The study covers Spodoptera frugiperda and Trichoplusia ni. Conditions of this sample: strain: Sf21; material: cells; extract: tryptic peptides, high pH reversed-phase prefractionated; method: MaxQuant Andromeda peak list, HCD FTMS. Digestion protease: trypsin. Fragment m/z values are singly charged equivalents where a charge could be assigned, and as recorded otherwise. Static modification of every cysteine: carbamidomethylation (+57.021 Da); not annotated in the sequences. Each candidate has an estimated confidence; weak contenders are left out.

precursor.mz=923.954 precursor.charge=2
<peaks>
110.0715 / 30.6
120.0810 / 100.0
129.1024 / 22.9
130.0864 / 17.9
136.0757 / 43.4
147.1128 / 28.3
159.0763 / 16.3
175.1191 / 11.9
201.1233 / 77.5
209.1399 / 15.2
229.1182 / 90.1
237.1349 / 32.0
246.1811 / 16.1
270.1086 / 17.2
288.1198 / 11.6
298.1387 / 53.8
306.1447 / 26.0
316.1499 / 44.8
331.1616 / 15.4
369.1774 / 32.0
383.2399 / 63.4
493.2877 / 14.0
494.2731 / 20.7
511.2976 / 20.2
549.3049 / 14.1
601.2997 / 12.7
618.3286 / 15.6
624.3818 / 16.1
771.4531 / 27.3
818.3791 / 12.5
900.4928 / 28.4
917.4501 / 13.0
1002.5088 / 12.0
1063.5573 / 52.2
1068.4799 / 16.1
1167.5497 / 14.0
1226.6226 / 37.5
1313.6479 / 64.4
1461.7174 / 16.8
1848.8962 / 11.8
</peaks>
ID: VESAFSYYEFLQHVK [99%]
Elemental formula: C88H123N19O25; Backbone bonds with an ion: 12 of 14; Observed mass: 1845.893 Da; Order not shown by the fragments: V1-E2, A4-F5
Peak identities: imm(H) (110.0715), imm(F) (120.0810), y1-H2O (129.1024), y1-NH3 (130.0864), imm(Y) (136.0757), y1 (147.1128), int(SA) (159.0763), a2 (201.1233), int(HV-CO) (209.1399), b2 (229.1182), int(HV) (237.1349), y2 (246.1811), int(ESA-H2O) (270.1086), int(ESA) (288.1198), b3-H2O (298.1387), int(SAF) (306.1447), b3 (316.1499), b4-H2O (369.1774), y3 (383.2399), y4-H2O (493.2877), y4-NH3 (494.2731), y4 (511.2976), y5 (624.3818), y6 (771.4531), y7 (900.4928), y8 (1063.5573), y9 (1226.6226), y10 (1313.6479)